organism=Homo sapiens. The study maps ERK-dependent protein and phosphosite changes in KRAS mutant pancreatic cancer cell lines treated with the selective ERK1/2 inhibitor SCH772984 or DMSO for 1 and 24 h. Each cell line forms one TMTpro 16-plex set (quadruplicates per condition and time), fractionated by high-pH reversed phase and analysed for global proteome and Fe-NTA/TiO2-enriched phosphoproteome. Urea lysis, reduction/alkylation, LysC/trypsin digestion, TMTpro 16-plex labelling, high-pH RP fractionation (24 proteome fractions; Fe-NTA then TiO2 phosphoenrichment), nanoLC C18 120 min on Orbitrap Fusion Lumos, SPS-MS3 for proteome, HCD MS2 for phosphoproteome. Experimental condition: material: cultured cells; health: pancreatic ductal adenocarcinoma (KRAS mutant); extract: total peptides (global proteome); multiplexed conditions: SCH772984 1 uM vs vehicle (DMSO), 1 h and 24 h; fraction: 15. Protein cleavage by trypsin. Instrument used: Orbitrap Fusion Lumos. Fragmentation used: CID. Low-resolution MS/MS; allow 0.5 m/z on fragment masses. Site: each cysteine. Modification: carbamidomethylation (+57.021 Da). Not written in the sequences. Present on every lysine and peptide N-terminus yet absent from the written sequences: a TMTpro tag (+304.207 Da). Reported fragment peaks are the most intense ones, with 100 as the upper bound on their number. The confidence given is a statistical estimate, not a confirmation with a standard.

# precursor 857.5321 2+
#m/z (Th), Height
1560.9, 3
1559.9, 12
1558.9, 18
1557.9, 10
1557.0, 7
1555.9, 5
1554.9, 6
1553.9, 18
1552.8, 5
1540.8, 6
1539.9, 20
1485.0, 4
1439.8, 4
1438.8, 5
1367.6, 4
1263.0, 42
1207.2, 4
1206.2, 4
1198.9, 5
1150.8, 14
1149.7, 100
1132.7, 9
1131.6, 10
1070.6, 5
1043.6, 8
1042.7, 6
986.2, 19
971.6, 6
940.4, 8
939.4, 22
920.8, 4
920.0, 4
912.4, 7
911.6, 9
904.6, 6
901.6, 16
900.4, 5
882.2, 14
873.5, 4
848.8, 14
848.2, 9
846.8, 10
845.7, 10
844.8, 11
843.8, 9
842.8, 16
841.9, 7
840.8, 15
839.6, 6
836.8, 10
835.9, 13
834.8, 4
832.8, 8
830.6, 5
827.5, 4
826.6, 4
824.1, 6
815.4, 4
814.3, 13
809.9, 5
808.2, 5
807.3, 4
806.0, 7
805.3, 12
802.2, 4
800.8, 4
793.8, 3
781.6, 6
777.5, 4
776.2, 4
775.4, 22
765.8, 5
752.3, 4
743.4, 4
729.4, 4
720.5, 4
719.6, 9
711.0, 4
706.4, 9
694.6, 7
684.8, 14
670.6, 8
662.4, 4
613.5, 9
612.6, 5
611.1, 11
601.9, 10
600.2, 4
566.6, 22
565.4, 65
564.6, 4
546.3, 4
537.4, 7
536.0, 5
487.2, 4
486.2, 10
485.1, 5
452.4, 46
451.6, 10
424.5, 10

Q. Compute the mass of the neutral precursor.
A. Taking the proton mass 1.00728 off the m/z and then multiplying by 2 gives 1713.050 Da.

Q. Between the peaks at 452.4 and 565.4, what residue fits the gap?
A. Gap 113.0: leucine or isoleucine (L/I), residue mass 113.1.

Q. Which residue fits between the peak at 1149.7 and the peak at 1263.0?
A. The spacing of 113.3 matches leucine or isoleucine (L/I), whose residue mass is 113.1.

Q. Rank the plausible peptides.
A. FLPLPVVQLLDR (firm, 99%)

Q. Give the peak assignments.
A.
743.4  y6
939.4  y8
1149.7  y10
1263.0  y11
452.4  b1
565.4  b2
662.4  b3
775.4  b4
971.6  b6
1070.6  b7
1198.9  b8
1539.9  b11
424.5  a1
537.4  a2
848.8  parent-H2O++
776.2  b4 isotope
940.4  y8 isotope
1150.8  y10 isotope
1540.8  b11 isotope

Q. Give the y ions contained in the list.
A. y6, y8, y10 and y11.

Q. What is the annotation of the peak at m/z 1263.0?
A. The signal at m/z 1263.0 is annotated y11: the last 11 residues (LPLPVVQLLDR), charge 1+.